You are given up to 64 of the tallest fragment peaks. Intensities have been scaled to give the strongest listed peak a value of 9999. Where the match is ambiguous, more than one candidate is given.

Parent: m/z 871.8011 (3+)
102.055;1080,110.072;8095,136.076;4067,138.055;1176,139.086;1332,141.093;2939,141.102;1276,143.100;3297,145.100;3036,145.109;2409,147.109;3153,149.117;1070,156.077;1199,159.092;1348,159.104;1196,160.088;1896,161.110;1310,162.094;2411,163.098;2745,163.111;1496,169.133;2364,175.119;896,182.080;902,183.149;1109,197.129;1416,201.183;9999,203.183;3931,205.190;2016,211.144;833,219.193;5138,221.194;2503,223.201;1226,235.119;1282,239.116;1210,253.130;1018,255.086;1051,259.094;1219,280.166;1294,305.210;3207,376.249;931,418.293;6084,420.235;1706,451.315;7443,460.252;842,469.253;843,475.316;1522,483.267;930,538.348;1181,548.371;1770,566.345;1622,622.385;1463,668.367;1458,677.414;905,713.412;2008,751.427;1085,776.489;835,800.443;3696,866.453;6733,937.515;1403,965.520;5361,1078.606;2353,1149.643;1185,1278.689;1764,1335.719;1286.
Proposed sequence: (+304.21)-LGFEDVIAEPVTTHSFDK(+304.21) - 0.99
Chemical formula: C105[13C]14H185N27[15N]2O36 | Backbone bonds with an ion: 14 of 17 | Protein's organism: Homo sapiens | Residues whose order the peaks leave open: P10-T13
Annotated peaks: 102.055 is imm. E, 110.072 is imm. H, 305.210 is cleaved tag, 418.293 is b1, 451.315 is y1, 460.252 is y5-H2O^2, 469.253 is y5^2, 475.316 is b2, 566.345 is y2, 622.385 is b3, 668.367 is y9^2, 713.412 is y3, 751.427 is b4, 800.443 is y4, 866.453 is b5, 965.520 is b6, 1078.606 is b7, 1149.643 is b8, 1278.689 is b9, 1335.719 is y9

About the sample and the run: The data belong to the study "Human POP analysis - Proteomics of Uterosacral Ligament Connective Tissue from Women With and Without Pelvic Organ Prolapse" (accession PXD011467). Species: Homo sapiens. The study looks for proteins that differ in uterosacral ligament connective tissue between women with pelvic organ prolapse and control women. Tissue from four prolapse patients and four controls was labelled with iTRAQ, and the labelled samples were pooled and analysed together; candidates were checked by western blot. Conditions of this sample: material: uterosacral ligament connective tissue. Digestion: trypsin. Acquisition was done on Q Exactive.